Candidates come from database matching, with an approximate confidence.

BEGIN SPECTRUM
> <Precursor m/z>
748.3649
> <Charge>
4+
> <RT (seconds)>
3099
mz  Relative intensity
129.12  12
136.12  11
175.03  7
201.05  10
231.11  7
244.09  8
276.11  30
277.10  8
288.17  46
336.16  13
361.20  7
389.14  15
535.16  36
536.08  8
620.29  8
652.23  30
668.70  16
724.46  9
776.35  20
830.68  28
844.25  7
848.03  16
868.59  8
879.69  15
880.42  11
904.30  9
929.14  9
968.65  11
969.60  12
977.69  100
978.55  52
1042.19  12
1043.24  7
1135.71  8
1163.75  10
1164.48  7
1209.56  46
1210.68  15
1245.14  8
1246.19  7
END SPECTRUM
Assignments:
ion	m/z
y1-H2O	129.12
immonium Y	136.12
y4^2	244.09
b3	276.11
a4	361.20
b4	389.14
y17^3	652.23
y21^3	776.35
y22^3 or b16-NH3^2	830.68
y14^2	844.25
y15^2	879.69
a9	880.42
y16^2	929.14
y26^3 or y17-H2O^2	968.65
y17^2	977.69
y18^2	1042.19
y21^2	1163.75
y22^2	1245.14
Leading candidate: SGMLIYGDAEPVADEKNPREDSEINIK
Reliability: 90%
Runners-up: none
Formula: C127H204N34O47S | Calculated mass: 2989.4339 Da | Mass error: -1.1 ppm | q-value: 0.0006 | Protein match: Mitotic deacetylase-associated SANT domain protein isoform X1 (mideas.L, A0A8J0TLL8) | Position in protein: 852-878 | Organism: Xenopus laevis | Measured neutral mass: 2989.430 Da | Order not fixed by the main ion series: S1-M3, G7-A9, D14-E23, I24-K27

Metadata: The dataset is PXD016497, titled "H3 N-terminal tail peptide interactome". Biological source: Xenopus laevis. Conditions of this sample: material: egg extract; extract: biotinylated H3.3 N-terminal tail peptide pull-down, streptavidin beads. Digestion enzyme: trypsin. Fragmentation: HCD; instrument: Orbitrap Fusion. Fragments were measured at unit resolution, so match them within 0.5 m/z.